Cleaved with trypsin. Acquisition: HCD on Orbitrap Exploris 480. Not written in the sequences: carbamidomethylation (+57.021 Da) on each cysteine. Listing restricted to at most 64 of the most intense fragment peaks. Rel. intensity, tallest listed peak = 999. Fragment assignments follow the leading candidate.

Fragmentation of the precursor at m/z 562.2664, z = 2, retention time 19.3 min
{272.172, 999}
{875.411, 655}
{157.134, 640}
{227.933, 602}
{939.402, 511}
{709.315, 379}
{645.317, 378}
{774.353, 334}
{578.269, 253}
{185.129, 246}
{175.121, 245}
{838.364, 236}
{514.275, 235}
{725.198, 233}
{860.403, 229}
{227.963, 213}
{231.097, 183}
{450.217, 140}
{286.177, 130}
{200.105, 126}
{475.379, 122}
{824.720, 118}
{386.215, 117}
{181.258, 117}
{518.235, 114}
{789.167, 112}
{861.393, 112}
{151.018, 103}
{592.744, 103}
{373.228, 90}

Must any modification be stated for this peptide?
Yes, oxidation on M8.

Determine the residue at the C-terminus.
Arginine, i.e. R.

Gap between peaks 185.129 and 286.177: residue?
The gap comes to 101.048. The residue that fits is threonine (T), residue mass 101.048.

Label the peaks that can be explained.
157.134 [a2], 175.121 [y1], 185.129 [b2], 286.177 [b3], 386.215 [y3-CH4SO], 450.217 [y3], 514.275 [y4-CH4SO], 518.235 [y8-NH3(2+)], 578.269 [y4], 645.317 [y5-CH4SO], 709.315 [y5], 838.364 [y6], 875.411 [y7-CH4SO], 939.402 [y7]

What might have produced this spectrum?
ALTEMQQM[Oxidation]R (confident, 98%)